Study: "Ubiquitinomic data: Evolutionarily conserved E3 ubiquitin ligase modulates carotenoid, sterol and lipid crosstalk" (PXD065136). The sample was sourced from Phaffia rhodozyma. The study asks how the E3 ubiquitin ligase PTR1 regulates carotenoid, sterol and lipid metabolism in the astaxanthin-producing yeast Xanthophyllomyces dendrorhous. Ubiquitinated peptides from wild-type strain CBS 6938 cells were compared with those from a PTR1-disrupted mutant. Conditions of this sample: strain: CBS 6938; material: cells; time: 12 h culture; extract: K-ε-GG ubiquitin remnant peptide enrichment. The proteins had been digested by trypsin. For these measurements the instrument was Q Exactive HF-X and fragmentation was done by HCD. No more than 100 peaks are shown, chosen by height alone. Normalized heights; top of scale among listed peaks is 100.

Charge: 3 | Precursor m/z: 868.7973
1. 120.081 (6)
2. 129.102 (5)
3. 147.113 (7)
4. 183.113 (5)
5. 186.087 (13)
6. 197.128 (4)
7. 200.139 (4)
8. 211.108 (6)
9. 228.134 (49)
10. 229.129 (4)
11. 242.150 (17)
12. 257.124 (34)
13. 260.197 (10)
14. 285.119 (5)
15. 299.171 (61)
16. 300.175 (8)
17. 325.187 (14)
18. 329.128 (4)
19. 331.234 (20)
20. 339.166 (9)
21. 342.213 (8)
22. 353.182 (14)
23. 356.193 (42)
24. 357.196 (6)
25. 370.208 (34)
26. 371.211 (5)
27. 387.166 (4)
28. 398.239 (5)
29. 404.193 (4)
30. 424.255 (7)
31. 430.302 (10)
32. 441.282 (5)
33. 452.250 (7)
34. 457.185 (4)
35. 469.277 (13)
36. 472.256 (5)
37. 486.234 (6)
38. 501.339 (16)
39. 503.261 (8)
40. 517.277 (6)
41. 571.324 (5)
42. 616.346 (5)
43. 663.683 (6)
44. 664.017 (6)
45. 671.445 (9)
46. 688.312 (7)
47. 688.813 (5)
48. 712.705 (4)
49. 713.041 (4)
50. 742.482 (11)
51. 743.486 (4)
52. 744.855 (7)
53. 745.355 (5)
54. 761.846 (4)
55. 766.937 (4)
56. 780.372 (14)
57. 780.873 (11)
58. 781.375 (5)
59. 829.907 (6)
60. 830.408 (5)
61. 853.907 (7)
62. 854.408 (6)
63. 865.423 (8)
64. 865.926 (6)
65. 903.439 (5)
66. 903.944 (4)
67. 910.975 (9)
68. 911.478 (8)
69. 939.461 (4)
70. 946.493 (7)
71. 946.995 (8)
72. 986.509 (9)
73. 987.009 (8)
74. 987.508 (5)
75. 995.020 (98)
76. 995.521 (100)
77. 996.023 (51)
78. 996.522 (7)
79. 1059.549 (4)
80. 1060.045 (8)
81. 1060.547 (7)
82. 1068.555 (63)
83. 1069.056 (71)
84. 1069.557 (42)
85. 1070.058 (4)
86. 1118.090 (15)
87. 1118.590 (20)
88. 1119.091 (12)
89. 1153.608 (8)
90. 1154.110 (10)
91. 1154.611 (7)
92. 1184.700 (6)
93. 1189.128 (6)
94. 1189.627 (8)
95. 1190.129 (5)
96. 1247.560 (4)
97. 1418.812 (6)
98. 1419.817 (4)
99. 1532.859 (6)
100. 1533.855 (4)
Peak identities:
| m/z | ion |
|---|---|
| 995.52 | y20++ iso1 |
| 995.02 | y20++ |
| 1069.06 | y21++ iso1 |
| 1068.56 | y21++ |
| 299.17 | b3+ |
| 996.02 | y20++ iso2 |
| 228.13 | b2+ |
| 356.19 | internal NAAV |
| 1069.56 | y21++ iso2 |
| 257.12 | internal NAA |
| 370.21 | b4+ |
| 1118.59 | y22++ iso1 |
| 331.23 | y3+ |
| 242.15 | internal AAV |
| 501.34 | y5+ |
| 1118.09 | y22++ |
| 353.18 | b4-NH3+ |
| 469.28 | b5+ |
| 186.09 | internal NA |
| 1119.09 | y22++ iso2 |
| 742.48 | y8+ |
| 430.30 | y4+ |
| 1154.11 | y23++ iso1 |
| 260.20 | y2+ |
| 910.98 | y18++ |
| 671.45 | y7+ |
| 986.51 | y20-NH3++ |
| 1060.05 | y21-NH3++ |
| 342.21 | a4+ |
| 300.18 | b3+ iso1 |
| 947.00 | y19++ iso1 |
| 911.48 | y18++ iso1 |
| 1153.61 | y23++ |
| 1189.63 | y24++ iso1 |
| 987.01 | y20-NH3++ iso1 |
| 946.49 | y19++ |
| 147.11 | y1+ |
| 1154.61 | y23++ iso2 |
| 996.52 | y20++ iso3 |
| 1060.55 | y21-NH3++ iso1 |
| 452.25 | b5-NH3+ |
| 211.11 | b2-NH3+ |
| 1184.70 | y12+ |
| 357.20 | internal NAAV iso1 |
| 120.08 | imm F |
| 1532.86 | y16+ |
| 1189.13 | y24++ |
| 1418.81 | y14+ |
| 616.35 | b6+ |
| 441.28 | a5+ |
| 987.51 | y20-NH3++ iso2 |
| 129.10 | y1-H2O+ |
| 371.21 | b4+ iso1 |
| 1190.13 | y24++ iso2 |
| 1070.06 | y21++ iso3 |
| 1059.55 | y21-H2O++ |
| 200.14 | a2+ |
| 743.49 | y8+ iso1 |
| 1419.82 | y14+ iso1 |
| 329.13 | internal PAC(cam) |
| 766.94 | y16++ |
| 1533.86 | y16+ iso1 |
| 457.19 | internal PAC(cam)Q |
Top hit: INAAVFPAC(cam)QGGPHNNTIAGIAVALK
Estimated confidence: secure
Next best: nothing close
Modified residues: carbamidomethylation on C9; Formula: C115H186N34O33S; Calculated mass: 2603.3642 Da; Mass error: +2.2 ppm; Share of listed intensity explained: 83%; Taxon: Phaffia rhodozyma; Stretches of unproven order: I1-N2, C9-Q10, P13-H14, N15-I18, G20-I21